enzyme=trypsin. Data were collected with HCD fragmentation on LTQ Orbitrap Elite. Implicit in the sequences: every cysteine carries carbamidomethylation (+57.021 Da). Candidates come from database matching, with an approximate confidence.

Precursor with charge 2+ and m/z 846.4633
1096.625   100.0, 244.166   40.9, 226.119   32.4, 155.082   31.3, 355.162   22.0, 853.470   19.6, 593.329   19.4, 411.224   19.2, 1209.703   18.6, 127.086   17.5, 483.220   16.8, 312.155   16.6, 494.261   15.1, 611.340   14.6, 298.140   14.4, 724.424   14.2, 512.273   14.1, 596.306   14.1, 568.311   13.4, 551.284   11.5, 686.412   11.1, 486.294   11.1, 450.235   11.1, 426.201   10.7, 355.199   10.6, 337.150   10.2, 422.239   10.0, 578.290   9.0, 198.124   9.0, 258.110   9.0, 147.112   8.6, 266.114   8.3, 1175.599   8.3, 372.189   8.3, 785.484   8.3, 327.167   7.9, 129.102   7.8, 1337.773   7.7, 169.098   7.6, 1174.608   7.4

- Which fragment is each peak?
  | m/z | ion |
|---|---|
| 147.112 | y1 +K |
| 244.166 | y2 +P |
| 486.294 | y4 +LE |
| 686.412 | y6 +TV |
| 785.484 | y7 +V |
| 1096.625 | y10 +PDV |
| 1209.703 | y11 +L |
| 1337.773 | y12 +Q |
| 155.082 | b2 +GP |
| 226.119 | b3 +A |
| 355.162 | b4 +E |
| 483.220 | b5 +Q |
| 596.306 | b6 +L |
| 129.102 | y1-H2O |
| 355.199 | y3-H2O |
| 337.150 | b4-H2O |
| 578.290 | b6-H2O |
| 127.086 | a2 |
| 198.124 | a3 |
| 327.167 | a4 |
| 568.311 | a6 |
| 169.098 | int PA |
| 258.110 | int EQ |
| 298.140 | int PAE |
| 312.155 | int PDV |
| 411.224 | int PDVV |
| 426.201 | int PAEQ |
| 512.273 | int PDVVT |
| 611.340 | int PDVVTV |

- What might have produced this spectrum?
  GPAEQLPDVVTVLEPK (almost certain)

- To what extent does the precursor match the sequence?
  That is an error of -1.2 ppm, since the calculated m/z is 846.4644.

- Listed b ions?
  b2, b3, b4, b5 and b6.

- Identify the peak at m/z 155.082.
  What appears at m/z 155.082 is b2, namely the first 2 residues (GP), charge 1+.